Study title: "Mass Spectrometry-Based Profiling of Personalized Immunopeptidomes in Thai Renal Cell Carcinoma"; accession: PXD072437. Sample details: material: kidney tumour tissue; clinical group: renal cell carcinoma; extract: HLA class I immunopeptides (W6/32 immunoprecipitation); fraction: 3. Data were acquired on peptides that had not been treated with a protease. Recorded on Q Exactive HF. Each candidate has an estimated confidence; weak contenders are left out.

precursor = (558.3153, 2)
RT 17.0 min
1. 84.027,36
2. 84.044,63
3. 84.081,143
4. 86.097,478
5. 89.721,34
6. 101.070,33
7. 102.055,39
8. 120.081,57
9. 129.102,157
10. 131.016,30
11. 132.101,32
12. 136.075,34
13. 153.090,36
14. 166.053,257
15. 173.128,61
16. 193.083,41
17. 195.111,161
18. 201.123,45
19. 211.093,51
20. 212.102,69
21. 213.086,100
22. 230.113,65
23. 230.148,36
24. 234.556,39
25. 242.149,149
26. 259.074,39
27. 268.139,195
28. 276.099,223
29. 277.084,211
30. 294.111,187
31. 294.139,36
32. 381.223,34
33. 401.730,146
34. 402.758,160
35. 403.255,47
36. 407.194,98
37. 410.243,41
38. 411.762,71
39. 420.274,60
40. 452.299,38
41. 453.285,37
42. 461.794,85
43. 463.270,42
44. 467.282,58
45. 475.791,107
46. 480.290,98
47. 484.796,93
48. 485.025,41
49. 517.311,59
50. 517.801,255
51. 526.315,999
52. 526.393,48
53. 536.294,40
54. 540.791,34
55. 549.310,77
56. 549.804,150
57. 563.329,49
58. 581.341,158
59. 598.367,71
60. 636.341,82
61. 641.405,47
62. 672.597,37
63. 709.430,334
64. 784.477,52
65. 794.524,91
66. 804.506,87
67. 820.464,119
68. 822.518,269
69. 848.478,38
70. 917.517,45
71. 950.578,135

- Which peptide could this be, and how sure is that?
  (-17.03)-QRIVTKLQM(+15.99)
Confidence: 99%

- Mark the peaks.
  {"84.044": "a1", "84.081": "imm(K-NH3)", "86.097": "imm(L/I)", "101.070": "imm(Q)", "102.055": "y1-CH4SO", "166.053": "y1", "173.128": "internal VT-CO", "201.123": "internal VT", "230.113": "y2-CH4SO", "230.148": "internal TK", "242.149": "internal LQ", "268.139": "b2", "276.099": "y2-H2O", "277.084": "y2-NH3", "294.111": "y2", "381.223": "b3", "402.758": "b7-H2O++", "407.194": "y3", "411.762": "b7++", "452.299": "a4", "463.270": "b4-NH3", "467.282": "b8-NH3++", "475.791": "b8++", "480.290": "b4", "526.315": "precursor-CH4SO++", "549.310": "precursor-H2O++", "549.804": "precursor-NH3++", "563.329": "b5-H2O", "581.341": "b5", "636.341": "y5", "709.430": "b6", "794.524": "a7", "804.506": "b7-H2O", "822.518": "b7", "848.478": "y7", "950.578": "b8"}

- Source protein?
  Plectin (PLEC, Q15149), residues 532 to 540.

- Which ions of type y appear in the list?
  y1, y2, y3, y5 and y7.

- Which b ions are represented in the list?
  b2, b3, b4, b5, b6, b7 and b8.

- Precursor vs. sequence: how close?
  That is an error of -0.7 ppm, since the calculated m/z is 558.3157.